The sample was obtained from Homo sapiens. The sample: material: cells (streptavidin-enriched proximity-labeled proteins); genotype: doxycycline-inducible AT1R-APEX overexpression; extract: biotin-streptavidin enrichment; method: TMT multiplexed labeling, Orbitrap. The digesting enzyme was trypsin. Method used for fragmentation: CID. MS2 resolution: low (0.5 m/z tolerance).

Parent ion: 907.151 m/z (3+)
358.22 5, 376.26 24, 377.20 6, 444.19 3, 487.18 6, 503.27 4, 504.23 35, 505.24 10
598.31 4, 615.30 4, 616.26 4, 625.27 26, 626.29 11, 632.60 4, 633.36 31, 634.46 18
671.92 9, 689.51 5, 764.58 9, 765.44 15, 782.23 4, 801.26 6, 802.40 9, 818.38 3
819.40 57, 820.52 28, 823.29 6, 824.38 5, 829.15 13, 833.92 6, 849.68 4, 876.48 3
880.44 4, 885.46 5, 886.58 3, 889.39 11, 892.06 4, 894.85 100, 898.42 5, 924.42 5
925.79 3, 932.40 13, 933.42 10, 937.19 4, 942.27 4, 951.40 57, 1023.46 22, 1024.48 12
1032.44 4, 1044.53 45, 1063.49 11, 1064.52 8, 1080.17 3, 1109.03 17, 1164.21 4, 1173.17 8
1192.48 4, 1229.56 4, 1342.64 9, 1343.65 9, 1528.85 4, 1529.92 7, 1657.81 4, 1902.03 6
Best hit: (tmt)-QGPLPTTVGDFWQMIWEQK(tmt) [confident]
Mods: a TMT 6/10/11-plex tag on the N-terminus and a TMT 6/10/11-plex tag on K19
Chemical formula: C121[13C]8H193N27[15N]2O33S
Monoisotopic mass: 2718.4245 Da
From protein: Tyrosine-protein phosphatase non-receptor type 13 (PTPN13, Q12923)
Measured neutral mass: 2718.431 Da
Specificity: one end was not made by the enzyme
Ion assignments:
y1 376.26
y1 M+1 377.20
y2-NH3 487.18
y2 504.23
y2 M+1 505.24
b10++ 598.31
y3-H2O 615.30
y3-NH3 616.26
b4 625.27
b4 M+1 626.29
y3 633.36
b11++ 671.92
y8++ 689.51
b12++ 764.58
y4-NH3 802.40
y4 819.40
b6 823.29
b13++ 829.15
b14-H2O++ 885.46
y12-H2O++ 889.39
b14++ 894.85
y12++ 898.42
b7 924.42
y5 932.40
b15++ 951.40
b8 1023.46
b8 M+1 1024.48
b16++ 1044.53
y6 1063.49
y6 M+1 1064.52
b17++ 1109.03
b11 1342.64
b11 M+1 1343.65
b12 1528.85